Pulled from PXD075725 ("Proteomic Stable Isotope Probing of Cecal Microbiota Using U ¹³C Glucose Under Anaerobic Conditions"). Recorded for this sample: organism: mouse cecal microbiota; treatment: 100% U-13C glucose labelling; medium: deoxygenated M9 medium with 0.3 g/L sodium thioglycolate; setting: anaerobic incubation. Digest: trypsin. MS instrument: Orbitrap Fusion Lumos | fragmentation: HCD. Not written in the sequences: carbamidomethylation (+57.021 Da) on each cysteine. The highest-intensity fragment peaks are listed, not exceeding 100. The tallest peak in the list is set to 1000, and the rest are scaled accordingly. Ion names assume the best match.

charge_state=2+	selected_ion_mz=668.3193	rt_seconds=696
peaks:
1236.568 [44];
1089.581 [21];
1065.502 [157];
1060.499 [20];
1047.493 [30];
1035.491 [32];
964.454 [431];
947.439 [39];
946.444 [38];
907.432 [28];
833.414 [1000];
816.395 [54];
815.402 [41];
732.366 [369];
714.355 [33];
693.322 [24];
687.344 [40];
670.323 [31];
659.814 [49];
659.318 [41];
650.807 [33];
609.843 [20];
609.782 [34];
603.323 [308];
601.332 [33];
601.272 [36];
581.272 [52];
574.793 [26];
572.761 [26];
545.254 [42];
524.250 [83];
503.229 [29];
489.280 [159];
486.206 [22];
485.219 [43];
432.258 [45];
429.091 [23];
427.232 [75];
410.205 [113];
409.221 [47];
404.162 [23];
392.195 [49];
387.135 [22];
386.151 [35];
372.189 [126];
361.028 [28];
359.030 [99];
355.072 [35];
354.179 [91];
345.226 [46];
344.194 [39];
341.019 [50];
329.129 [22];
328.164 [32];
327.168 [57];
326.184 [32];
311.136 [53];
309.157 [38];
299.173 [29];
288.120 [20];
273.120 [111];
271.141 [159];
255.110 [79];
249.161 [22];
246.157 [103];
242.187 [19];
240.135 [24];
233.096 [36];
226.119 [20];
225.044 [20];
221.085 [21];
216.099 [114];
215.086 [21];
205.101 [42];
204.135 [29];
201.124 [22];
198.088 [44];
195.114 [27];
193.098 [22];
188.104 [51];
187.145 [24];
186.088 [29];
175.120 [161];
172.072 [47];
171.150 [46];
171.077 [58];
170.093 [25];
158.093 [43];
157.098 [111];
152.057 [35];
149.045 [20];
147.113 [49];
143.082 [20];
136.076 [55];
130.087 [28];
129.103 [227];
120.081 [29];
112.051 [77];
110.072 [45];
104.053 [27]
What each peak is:
175.120  y1 +R
246.157  y2 +A
345.226  y3 +V
432.258  y4 +S
489.280  y5 +G
603.323  y6 +N
732.366  y7 +E
833.414  y8 +T
964.454  y9 +M
1065.502  y10 +T
1236.568  y12 +GN
157.098  b2 +VG
271.141  b3 +N
372.189  b4 +T
503.229  b5 +M
158.093  y1-NH3
714.355  y7-H2O
815.402  y8-H2O
816.395  y8-NH3
946.444  y9-H2O
1047.493  y10-H2O
524.250  y10-H2O++
581.272  y11-H2O++
609.782  y12-H2O++
354.179  b4-H2O
485.219  b5-H2O
486.206  b5-NH3
129.103  a2
344.194  a4
659.318  prec-H2O++
659.814  prec-NH3++
172.072  int(GN)
188.104  int(NT-CO)
198.088  int(NT-H2O)
205.101  int(TM-CO)
215.086  int(TM-H2O)
216.099  int(NT)
233.096  int(TM)
255.110  int(GNT-H2O)
273.120  int(GNT)
404.162  int(GNTM)
104.053  M immonium
947.439  y9-H2O isotope
Proposed sequence: VGNTMTENGSVAR (confidence 99%)
Mods: none; Theoretical neutral mass: 1334.6249 Da; Share of listed intensity explained: 70%; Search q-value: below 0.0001; Neutral mass: 1334.624 Da; Order taken from the database: none